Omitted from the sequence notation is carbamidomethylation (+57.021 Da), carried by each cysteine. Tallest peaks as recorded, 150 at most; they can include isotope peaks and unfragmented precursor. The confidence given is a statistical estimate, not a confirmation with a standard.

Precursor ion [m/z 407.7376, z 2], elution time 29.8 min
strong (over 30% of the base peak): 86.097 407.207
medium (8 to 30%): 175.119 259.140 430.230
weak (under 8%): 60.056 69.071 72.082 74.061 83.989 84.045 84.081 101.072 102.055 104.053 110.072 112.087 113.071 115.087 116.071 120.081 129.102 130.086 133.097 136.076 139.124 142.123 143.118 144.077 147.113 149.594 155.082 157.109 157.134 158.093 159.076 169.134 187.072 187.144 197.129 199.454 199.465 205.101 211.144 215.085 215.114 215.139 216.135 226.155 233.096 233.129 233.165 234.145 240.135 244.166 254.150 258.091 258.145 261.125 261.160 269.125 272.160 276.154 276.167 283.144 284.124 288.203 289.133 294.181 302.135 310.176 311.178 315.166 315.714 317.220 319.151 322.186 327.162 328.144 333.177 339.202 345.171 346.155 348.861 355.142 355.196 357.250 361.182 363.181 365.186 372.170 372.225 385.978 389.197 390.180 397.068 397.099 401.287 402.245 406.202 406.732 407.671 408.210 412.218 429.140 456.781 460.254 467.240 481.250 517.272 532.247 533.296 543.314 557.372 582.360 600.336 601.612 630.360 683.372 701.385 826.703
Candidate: ITGIPGEK
Assignment confidence: 0.99
Precursor mass error: +1.3 ppm
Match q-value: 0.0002
Identified fragments: imm. T (74.061), imm. E-H2O (84.045), imm. K-NH3 (84.081), imm. L/I (86.097), imm. E (102.055), y1-H2O (129.102), y1-NH3 (130.086), y1 (147.113), a2 (187.144), b2-H2O (197.129), b2 (215.139), a3 (244.166), b3-H2O (254.150), y2-H2O (258.145), b3 (272.160), y2 (276.154), PGE internal (284.124), y3-H2O (315.166), y3 (333.177), y4-H2O (412.218), y4 (430.230), y5 (543.314), y6 (600.336), y7-H2O (683.372), y7 (701.385)
Probably mixed in: DALGVADR (2+, m/z 408.72): y1 (175.119), b2 (187.072), y3 (361.182), y4 (460.254), y5 (517.272), y6 (630.360)

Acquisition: Experimental condition: organism: Treponema phagedenis; material: cell pellet. Protein cleavage by trypsin. MS instrument: Q Exactive.